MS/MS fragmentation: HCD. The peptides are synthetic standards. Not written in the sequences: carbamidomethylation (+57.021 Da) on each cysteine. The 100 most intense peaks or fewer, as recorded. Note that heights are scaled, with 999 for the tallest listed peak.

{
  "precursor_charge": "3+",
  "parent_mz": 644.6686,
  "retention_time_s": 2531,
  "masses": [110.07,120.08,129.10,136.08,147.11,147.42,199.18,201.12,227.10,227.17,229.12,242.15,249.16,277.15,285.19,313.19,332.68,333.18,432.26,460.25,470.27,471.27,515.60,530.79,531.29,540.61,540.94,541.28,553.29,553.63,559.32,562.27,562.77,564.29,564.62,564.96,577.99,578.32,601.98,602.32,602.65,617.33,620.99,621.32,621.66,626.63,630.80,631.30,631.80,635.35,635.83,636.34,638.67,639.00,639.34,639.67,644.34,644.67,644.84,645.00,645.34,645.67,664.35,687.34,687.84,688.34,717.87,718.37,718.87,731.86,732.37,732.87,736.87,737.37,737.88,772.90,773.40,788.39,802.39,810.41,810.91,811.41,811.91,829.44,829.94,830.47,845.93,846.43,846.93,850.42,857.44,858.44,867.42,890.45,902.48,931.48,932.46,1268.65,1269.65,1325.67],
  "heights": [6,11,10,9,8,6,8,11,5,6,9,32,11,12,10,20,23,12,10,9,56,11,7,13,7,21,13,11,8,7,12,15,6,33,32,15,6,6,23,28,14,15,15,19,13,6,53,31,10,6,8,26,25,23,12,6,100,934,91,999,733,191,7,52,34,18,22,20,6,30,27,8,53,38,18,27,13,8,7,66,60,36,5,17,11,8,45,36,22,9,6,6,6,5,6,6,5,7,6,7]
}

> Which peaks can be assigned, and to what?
[(470.27, "y4"), (664.35, "y6"), (332.68, "y6²⁺"), (850.42, "y8"), (562.27, "y10²⁺"), (630.80, "y11²⁺"), (687.34, "y12²⁺"), (736.87, "y13²⁺"), (810.41, "y14²⁺"), (845.93, "y15²⁺"), (564.29, "y15³⁺"), (601.98, "y16³⁺"), (620.99, "y17³⁺"), (242.15, "b3"), (313.19, "b4"), (460.25, "b5"), (559.32, "b6"), (1268.65, "b12"), (1325.67, "b13"), (731.86, "b14²⁺"), (285.19, "a4"), (432.26, "a5"), (638.67, "prec-H2O³⁺"), (644.67, "prec³⁺"), (110.07, "immonium H"), (120.08, "immonium F"), (333.18, "y6²⁺ iso1"), (471.27, "y4 iso1"), (562.77, "y10²⁺ iso1"), (564.62, "y15³⁺ iso1"), (564.96, "y15³⁺ iso2"), (602.32, "y16³⁺ iso1"), (602.65, "y16³⁺ iso2"), (621.32, "y17³⁺ iso1"), (621.66, "y17³⁺ iso2"), (631.30, "y11²⁺ iso1"), (631.80, "y11²⁺ iso2"), (639.00, "prec-H2O³⁺ iso1"), (639.34, "prec-H2O³⁺ iso2"), (639.67, "prec-H2O³⁺ iso3"), (645.00, "prec³⁺ iso1"), (645.34, "prec³⁺ iso2"), (645.67, "prec³⁺ iso3"), (687.84, "y12²⁺ iso1"), (688.34, "y12²⁺ iso2"), (732.37, "b14²⁺ iso1"), (732.87, "b14²⁺ iso2"), (737.37, "y13²⁺ iso1"), (737.88, "y13²⁺ iso2"), (810.91, "y14²⁺ iso1"), (811.41, "y14²⁺ iso2"), (811.91, "y14²⁺ iso3"), (846.43, "y15²⁺ iso1"), (846.93, "y15²⁺ iso2"), (1269.65, "b12 iso1")]

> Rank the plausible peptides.
AGLAFVLHCIADGHPTPR (prob. 99%)